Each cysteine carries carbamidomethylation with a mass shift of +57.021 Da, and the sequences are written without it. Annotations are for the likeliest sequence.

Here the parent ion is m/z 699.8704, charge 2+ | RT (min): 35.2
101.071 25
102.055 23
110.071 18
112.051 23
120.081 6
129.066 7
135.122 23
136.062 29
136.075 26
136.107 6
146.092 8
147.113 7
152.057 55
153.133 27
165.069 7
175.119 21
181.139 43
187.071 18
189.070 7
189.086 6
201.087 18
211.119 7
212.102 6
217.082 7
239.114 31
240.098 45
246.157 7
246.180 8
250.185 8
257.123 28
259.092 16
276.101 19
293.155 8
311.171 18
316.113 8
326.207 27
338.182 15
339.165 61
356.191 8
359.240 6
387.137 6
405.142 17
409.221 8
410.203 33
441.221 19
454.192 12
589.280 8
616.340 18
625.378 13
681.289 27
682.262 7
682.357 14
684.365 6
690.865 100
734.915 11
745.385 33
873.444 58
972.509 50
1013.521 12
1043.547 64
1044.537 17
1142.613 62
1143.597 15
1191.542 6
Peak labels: 175.12: y1; 246.16: y2; 359.24: y3; 616.34: y5; 745.39: y6; 873.44: y7; 972.51: y8; 1043.55: y9; 1142.61: y10; 257.12: b2; 356.19: b3; 239.11: b2-18; 240.10: b2-17; 338.18: b3-18; 339.17: b3-17; 409.22: b4-18; 410.20: b4-17; 101.07: a1; 690.87: precursor-18^2; 102.06: E immonium
Call: QQVAVQEQEIAR [high, 99%]
Formula: C58H99N19O21
Calculated monoisotopic mass: 1397.7263 Da
Precursor mass error: -0.0 ppm
Share of listed intensity explained: 51%
Bonds covered: 9 of 11
Precursor neutral mass: 1397.726 Da

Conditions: Sample species: Homo sapiens. Recorded for this sample: run type: fraction series; material: primary fibroblasts, quiescent; genotype: mixed 1:1: Atg5 knockout and wild type with vector; method: SILAC 13C6 Arg/Lys heavy (wild type) vs light (Atg5-/-), high-pH fractionation, Q Exactive; silac mix: heavy wild type plus vector, light Atg5-/-; fraction: fraction 1. Spectra were acquired by HCD fragmentation.